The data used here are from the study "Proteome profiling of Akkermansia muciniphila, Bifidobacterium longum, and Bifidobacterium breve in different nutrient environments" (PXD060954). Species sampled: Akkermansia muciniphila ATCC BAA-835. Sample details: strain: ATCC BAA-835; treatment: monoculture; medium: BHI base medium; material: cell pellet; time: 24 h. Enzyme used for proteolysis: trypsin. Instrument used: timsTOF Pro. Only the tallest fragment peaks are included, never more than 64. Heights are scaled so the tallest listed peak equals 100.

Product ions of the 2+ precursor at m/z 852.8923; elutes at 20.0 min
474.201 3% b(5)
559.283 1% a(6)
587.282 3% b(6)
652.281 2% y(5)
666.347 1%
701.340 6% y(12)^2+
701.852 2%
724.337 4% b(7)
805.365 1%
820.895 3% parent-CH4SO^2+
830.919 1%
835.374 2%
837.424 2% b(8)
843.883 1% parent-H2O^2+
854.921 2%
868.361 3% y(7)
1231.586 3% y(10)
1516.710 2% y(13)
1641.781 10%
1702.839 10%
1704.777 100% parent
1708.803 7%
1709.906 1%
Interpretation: GMDGLLHITDM[Oxidation]SWGR [99%]
Chemical formula: C72H113N21O23S2; Monoisotopic mass: 1703.7760 Da; Precursor mass error: -3.5 ppm; Backbone bonds with an ion: 7 of 14; Neutral mass: 1703.770 Da; Residues the ladder does not order: G1-M2, G4-L5, T9-D10, M11-R15